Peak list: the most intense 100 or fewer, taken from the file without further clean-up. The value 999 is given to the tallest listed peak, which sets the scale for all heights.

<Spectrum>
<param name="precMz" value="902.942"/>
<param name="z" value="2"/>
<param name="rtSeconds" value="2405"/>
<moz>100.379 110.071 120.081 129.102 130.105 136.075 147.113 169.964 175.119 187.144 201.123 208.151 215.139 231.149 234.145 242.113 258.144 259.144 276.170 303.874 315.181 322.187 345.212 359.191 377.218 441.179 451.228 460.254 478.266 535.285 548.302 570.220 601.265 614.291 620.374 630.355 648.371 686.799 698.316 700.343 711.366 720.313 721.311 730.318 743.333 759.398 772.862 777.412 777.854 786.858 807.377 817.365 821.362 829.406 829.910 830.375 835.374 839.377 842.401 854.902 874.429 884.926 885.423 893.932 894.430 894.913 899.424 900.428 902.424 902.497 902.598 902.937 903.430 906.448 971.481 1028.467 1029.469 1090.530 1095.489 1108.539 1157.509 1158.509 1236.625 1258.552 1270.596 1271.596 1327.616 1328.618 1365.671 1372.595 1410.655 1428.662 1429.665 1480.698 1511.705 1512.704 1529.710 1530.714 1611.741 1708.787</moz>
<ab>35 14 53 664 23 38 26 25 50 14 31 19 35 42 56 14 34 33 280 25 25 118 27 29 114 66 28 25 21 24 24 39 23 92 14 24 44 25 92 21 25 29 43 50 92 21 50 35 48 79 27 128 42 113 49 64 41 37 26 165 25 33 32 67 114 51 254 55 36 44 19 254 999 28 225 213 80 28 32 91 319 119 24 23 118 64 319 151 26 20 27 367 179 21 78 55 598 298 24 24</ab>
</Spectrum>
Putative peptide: FKTTGLEEGVEYEFR
Match confidence: 99%
Chemical formula: C82H121N19O27
Calculated mass: 1803.8679 Da
Backbone bonds with an ion: 14 of 14
Protein match: Titin (TTN, Q8WZ42)
Residues: 23327-23341
Species: Homo sapiens
Neutral mass: 1803.869 Da
Peak annotations: 175.119 y1, 322.187 y2, 451.228 y3, 614.291 y4, 743.333 y5, 842.401 y6, 899.424 y7, 1028.467 y8, 1157.509 y9, 1270.596 y10, 1327.616 y11, 1428.662 y12, 1529.710 y13, 829.406 y14 2+, 276.170 b2, 377.218 b3, 478.266 b4, 535.285 b5, 648.371 b6, 777.412 b7, 906.448 b8, 1410.655 y12-H2O, 1511.705 y13-H2O, 259.144 b2-NH3, 460.254 b4-H2O, 630.355 b6-H2O, 759.398 b7-H2O, 807.377 b14-NH3 2+, 620.374 a6, 893.932 prec-H2O 2+, 894.430 prec-NH3 2+, 902.937 prec 2+, 120.081 imm(F), 136.075 imm(Y), 829.910 y14 2+ isotope, 900.428 y7 isotope, 1029.469 y8 isotope, 1158.509 y9 isotope, 1271.596 y10 isotope, 1328.618 y11 isotope, 1429.665 y12 isotope, 1512.704 y13-H2O isotope, 1530.714 y13 isotope

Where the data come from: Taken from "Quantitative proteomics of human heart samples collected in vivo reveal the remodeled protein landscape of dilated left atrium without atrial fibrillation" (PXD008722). organism=Homo sapiens. Recorded for this sample: material: right atrium biopsy; clinical group: mitral valve regurgitation; fraction: 6. The digesting enzyme was trypsin. Mass spectrometer: Q Exactive. Fragmentation method: HCD.